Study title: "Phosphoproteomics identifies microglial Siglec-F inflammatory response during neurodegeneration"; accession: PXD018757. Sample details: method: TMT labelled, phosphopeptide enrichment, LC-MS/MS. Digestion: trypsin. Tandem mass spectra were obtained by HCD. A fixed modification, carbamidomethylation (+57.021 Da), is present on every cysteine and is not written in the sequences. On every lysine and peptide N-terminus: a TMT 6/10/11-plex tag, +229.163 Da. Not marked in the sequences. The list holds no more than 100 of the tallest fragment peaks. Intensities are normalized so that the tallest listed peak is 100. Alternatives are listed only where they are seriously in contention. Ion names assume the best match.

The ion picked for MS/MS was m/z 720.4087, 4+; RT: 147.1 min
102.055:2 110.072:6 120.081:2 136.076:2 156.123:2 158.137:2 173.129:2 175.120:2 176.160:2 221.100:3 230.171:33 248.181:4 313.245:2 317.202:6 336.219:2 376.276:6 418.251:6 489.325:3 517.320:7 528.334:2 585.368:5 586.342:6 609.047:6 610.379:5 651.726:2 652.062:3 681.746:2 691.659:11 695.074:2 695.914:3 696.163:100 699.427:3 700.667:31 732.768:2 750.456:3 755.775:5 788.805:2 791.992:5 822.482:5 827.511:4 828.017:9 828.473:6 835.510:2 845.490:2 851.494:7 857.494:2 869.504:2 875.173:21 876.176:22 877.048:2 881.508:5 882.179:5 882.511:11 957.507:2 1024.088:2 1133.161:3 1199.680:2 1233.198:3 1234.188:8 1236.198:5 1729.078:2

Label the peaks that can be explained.
mz,ion
376.276,y1+ +K
610.379,y3+ +SF
791.992,y7++
528.334,y7+++
827.511,y8++ +A
877.048,y9++ +V
651.726,y11+++ +EA
317.202,b1+ +S
418.251,b2+ +T
517.320,b3+ +V
586.342,b4-H3PO4+
699.427,b5-H3PO4+
828.473,b6-H3PO4+
957.507,b7-H3PO4+
489.325,a3+
695.914,precursor-H3PO4++++
102.055,imm. E
120.081,imm. F
230.171,whole tag
652.062,y11+++ 13C

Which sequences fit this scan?
STVS[+79.9663]IEEAVAKKEESFK
Match probability: 99%

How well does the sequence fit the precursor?
Computed m/z 720.4051, giving +5.0 ppm error.

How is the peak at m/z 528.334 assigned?
m/z 528.334 is assigned as y7+++, that is, the last 7 residues (KKEESFK), charge 3+.